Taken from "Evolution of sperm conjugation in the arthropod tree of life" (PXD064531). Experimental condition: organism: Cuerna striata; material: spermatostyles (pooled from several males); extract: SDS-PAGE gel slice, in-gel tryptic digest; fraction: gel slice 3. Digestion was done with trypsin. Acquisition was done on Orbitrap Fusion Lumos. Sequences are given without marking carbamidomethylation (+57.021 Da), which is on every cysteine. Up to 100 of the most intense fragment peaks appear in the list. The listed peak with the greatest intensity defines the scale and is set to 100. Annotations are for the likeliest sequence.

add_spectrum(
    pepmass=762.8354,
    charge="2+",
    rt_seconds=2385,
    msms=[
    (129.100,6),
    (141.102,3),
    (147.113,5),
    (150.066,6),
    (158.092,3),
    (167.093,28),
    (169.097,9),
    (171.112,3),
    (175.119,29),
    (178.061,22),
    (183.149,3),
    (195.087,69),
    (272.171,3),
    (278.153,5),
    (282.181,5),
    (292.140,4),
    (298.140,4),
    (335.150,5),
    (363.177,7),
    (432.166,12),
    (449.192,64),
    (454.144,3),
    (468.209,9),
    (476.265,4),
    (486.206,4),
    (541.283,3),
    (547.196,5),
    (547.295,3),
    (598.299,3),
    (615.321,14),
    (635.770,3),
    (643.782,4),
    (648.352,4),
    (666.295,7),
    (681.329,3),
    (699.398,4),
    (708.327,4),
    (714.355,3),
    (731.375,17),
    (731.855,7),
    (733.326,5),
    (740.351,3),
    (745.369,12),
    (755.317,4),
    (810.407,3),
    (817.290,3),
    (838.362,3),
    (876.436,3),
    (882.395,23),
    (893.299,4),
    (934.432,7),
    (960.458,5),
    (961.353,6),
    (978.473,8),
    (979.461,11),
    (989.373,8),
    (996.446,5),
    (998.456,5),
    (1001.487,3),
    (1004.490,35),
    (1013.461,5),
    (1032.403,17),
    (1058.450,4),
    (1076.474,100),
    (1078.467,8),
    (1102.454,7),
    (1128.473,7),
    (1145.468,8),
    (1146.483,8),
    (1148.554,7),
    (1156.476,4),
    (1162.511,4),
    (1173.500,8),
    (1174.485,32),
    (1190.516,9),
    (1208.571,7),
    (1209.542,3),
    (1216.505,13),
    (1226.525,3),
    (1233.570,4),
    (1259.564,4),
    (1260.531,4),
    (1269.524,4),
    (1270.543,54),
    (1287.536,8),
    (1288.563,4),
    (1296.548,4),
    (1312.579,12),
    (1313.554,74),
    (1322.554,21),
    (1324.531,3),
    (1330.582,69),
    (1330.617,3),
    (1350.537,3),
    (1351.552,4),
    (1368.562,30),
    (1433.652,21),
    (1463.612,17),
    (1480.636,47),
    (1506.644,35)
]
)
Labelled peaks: y1 at 175.12, y2 at 335.15, y3 at 449.19, y12 at 1330.58, b2 at 195.09, b3 at 292.14, b4 at 363.18, b5 at 476.27, b6 at 547.30, b7 at 648.35, b11 at 1076.47, b12 at 1190.52, b13 at 1350.54, y1-NH3 at 158.09, y3-NH3 at 432.17, y8-NH3 at 961.35, y10-NH3 at 1145.47, y11-NH3 at 1216.51, y12-H2O at 1312.58, y12-NH3 at 1313.55, b12-NH3 at 1173.50, a2 at 167.09, a13 at 1322.55, PA-CO internal at 141.10, PA internal at 169.10, PAL internal at 282.18
Assignment: GHPALATAYGDNCR + a sodium ion in place of a proton (+21.982 Da) (site open) 90%
Protein match: Uncharacterized protein (g.17744, A0A1B6F1K6)
Location: 172-185